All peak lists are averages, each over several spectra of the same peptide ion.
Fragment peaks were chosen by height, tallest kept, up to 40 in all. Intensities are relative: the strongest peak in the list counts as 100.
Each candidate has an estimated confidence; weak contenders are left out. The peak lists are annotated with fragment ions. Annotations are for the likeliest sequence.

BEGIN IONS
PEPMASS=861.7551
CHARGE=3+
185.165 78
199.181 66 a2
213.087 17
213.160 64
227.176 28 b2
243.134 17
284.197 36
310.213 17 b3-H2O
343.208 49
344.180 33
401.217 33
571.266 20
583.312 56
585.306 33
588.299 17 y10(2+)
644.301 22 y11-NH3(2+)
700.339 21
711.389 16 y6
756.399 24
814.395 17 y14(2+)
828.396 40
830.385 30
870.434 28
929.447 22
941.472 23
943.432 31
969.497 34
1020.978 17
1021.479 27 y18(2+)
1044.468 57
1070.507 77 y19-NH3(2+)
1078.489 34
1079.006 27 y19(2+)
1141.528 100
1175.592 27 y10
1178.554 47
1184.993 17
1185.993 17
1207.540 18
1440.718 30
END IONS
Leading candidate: IITVDGDEIGEHQ[Deamidated]GLMYHTLGQR (prob. 0.90)
Elemental formula: C111H175N31O38S
Intensity explained: 25%
Bonds covered: 6 of 22
Source protein: tRNA-specific 2-thiouridylase MnmA (mnmA, P25745)
Residues: 221-243
Residues whose order the peaks leave open: T3-V4, G6-I9, G10-Q13, G14-Y17, H18-R23

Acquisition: This one is from Escherichia coli. Precursor fragmentation: HCD.